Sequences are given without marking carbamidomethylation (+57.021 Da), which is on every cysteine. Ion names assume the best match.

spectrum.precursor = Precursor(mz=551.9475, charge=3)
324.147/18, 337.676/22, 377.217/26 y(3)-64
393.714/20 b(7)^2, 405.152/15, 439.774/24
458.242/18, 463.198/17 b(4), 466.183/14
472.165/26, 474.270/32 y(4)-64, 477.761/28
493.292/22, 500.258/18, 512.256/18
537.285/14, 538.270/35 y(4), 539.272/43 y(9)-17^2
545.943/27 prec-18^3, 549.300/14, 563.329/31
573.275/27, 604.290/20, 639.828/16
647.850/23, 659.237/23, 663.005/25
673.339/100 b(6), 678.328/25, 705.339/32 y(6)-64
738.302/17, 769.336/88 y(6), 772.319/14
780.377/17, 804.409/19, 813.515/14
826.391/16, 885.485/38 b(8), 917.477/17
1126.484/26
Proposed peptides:
- HHSTPLIVCAPM[+15.9949]FK (very likely)
Intensity explained: 44%
Backbone bonds with an ion: 5 of 13
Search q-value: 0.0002
Order not fixed by the main ion series: H1-T4, P5-L6, C9-A10, P11-K14

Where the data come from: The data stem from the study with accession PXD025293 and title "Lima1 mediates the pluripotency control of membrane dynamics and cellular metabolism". Sampled organism(s): Mus musculus. Conditions of this sample: treatment: proximity-dependent biotinylation of Lima1 interactors; extract: anti-biotin antibody enrichment of biotinylated peptides. Digestion: trypsin. The mass spectrometer was timsTOF Pro. Note that fragments of known charge are reported as if singly charged.